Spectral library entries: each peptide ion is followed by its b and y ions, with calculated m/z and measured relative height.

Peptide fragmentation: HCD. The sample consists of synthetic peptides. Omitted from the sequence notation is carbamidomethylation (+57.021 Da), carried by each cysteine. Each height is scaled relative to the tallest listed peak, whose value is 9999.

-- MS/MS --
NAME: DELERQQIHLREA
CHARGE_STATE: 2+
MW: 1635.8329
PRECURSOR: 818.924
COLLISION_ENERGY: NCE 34
245.08:3501 <b2>|358.16:1500 <b3>|
375.20:1300 <y3>|487.20:600 <b4>|
488.28:1999 <y4>|575.29:2400 <b9 2+>|
575.83:3798 <y9 2+>|625.34:3501 <y5>|
631.83:1000 <b10 2+>|640.35:800 <y10 2+>|
643.30:1000 <b5>|696.89:4099 <y11 2+>|
709.88:2300 <b11 2+>|738.43:1600 <y6>|
761.41:9999 <y12 2+>|771.36:500 <b6>|
774.40:1600 <b12 2+>|866.48:1600 <y7>|
899.42:1600 <b7>|994.54:2300 <y8>|
1012.51:2400 <b8>|1149.56:1200 <b9>|
1262.65:1300 <b10>

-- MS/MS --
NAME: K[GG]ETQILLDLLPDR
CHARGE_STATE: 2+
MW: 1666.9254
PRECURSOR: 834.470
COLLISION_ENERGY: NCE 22
175.12:700 <y1>|290.15:200 <y2>|
372.19:2500 <b2>|387.20:9999 <y3>|
473.24:800 <b3>|500.28:3100 <y4>|
601.29:800 <b4>|613.37:2099 <y5>|
714.38:3100 <b5>|728.39:3501 <y6>|
827.46:2400 <b6>|841.48:2800 <y7>|
940.55:2300 <b7>|954.56:3899 <y8>|
1055.57:1700 <b8>|1067.65:1500 <y9>|
1168.66:2600 <b9>|1195.70:1200 <y10>|
1281.74:7201 <b10>|1296.75:3501 <y11>|
1493.82:400 <b12>

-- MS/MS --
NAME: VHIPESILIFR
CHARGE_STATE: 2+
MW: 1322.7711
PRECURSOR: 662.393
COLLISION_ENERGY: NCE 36
175.12:500 <y1>|237.13:9799 <b2>|
322.19:200 <y2>|350.22:3701 <b3>|
435.27:100 <y3>|487.79:100 <y8 2+>|
548.36:200 <y4>|748.47:900 <y6>|
877.51:200 <y7>|974.57:9999 <y8>|
1087.65:2099 <y9>

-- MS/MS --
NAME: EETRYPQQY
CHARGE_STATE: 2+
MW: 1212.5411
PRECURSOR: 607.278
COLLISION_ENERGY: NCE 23
182.08:3186 <y1>|259.09:1648 <b2>|
310.14:5825 <y2>|360.14:220 <b3>|
438.20:439 <y3>|452.71:1648 <b7 2+>|
478.24:220 <y7 2+>|516.24:2197 <b4>|
516.74:9779 <b8 2+>|535.25:5493 <y4>|
542.76:110 <y8 2+>|679.30:5273 <b5>|
698.31:2417 <y5>|776.36:659 <b6>|
854.42:989 <y6>|904.42:9999 <b7>|
955.46:3186 <y7>|1032.47:2197 <b8>